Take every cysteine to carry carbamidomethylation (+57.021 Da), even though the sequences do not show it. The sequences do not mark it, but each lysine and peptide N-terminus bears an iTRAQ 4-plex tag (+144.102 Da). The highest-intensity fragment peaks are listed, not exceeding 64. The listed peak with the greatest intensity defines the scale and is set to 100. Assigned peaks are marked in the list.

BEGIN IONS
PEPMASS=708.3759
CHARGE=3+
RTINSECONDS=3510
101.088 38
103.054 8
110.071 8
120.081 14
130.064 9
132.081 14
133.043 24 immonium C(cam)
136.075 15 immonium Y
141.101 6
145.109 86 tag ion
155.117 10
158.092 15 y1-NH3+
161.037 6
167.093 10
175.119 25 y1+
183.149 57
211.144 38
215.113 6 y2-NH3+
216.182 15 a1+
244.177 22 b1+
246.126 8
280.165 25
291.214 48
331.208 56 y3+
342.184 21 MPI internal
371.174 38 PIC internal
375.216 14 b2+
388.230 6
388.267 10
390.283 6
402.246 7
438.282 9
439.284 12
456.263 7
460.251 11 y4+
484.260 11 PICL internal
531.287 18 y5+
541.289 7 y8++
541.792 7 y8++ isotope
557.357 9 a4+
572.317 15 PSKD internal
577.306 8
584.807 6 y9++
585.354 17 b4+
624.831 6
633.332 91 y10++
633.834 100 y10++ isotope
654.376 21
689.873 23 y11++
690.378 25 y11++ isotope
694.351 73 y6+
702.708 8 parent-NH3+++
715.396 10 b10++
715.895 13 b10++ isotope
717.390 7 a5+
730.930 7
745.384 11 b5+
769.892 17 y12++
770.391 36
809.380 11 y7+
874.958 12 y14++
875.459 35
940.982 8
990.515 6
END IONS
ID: VMPICLPSKDYAEVGR (99%)
Modified residues: only the fixed ones; Calculated mass: 2122.1159 Da; Share of listed intensity explained: 64%; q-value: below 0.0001; Species: Homo sapiens

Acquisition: Species sampled: Homo sapiens. The sample: material: brain vessel tissue; groups in itraq mix: control and three intracranial aneurysm subgroups (pooled). Enzymatic digestion was performed using trypsin. Fragmentation was carried out by HCD, with LTQ Orbitrap as the instrument.